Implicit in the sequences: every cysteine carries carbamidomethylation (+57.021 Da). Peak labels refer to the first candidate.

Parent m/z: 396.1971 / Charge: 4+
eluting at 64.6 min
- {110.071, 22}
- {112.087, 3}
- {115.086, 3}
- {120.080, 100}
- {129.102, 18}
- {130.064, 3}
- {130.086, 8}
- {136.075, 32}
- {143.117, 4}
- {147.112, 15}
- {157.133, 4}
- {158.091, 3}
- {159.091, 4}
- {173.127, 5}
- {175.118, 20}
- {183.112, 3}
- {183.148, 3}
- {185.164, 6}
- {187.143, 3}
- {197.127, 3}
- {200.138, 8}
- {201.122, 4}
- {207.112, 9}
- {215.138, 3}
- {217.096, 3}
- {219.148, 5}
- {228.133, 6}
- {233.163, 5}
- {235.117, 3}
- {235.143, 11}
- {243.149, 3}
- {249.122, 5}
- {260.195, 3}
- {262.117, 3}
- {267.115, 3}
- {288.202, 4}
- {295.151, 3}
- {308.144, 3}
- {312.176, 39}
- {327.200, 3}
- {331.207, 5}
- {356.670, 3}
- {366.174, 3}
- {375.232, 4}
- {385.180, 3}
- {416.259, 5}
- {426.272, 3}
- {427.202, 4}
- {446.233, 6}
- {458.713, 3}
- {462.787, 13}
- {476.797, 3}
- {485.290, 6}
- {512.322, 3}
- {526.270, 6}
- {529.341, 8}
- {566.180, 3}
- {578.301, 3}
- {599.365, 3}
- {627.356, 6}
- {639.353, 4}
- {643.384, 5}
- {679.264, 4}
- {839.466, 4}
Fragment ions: y1 at 175.118, y2 at 312.176, y3 at 427.202, y4 at 526.270, y5 at 639.353, y7 at 839.466, y1-NH3 at 158.091, y2-NH3 at 295.151, a2 at 219.148, int. SL-CO at 173.127, int. SL-H2O at 183.112, int. SL at 201.122, Imm-H at 110.071, Imm-R-NH3 at 112.087, Imm-F at 120.080
Interpretation: VFEDDHSLLVDHR, probability 99%
Modifications: none; Precursor mass error: +0.6 ppm; Intensity explained: 45%; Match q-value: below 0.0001; Protein: Si:dkey-17e16.9 (LOC115573718, A0A671WV23); Protein positions: 119-131

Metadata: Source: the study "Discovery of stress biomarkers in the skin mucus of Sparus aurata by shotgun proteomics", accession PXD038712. The sample was obtained from Sparus aurata. Recorded for this sample: material: skin mucus; treatment: hypoxia. Protein digestion was performed with trypsin. The spectra were recorded on Q Exactive.